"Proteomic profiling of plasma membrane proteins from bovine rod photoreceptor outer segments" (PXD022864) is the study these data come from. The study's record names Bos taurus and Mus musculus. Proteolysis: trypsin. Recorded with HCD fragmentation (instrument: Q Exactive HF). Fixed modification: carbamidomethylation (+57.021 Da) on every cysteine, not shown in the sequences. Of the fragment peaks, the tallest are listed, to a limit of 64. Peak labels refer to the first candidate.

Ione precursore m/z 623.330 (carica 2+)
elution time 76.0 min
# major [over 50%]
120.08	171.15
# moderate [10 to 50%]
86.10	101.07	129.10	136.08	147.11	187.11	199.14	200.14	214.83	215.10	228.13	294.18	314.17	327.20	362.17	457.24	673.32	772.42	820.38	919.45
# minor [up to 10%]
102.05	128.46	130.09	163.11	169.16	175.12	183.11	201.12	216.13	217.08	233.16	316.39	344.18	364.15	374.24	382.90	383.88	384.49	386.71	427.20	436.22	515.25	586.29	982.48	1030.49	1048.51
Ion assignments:
147.11	y1
294.18	y2
457.24	y3
586.29	y4
673.32	y5
820.38	y6
919.45	y7
199.14	b2
327.20	b3
129.10	y1-H2O
130.09	y1-NH3
1030.49	y8-NH3
515.25	y8-H2O++
171.15	a2
200.14	internal VQ-CO
217.08	internal SE
228.13	internal VQ
364.15	internal FSE
101.07	imm. Q
102.05	imm. E
120.08	imm. F
136.08	imm. Y
Putative peptide: VVQVFSEYFK (0.99)
Modified residues: none | Molecular formula: C61H88N12O16 | Theoretical neutral mass: 1244.6441 Da | Explained intensity: 64% | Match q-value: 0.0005 | Measured neutral mass: 1244.645 Da | Residues the ladder does not order: none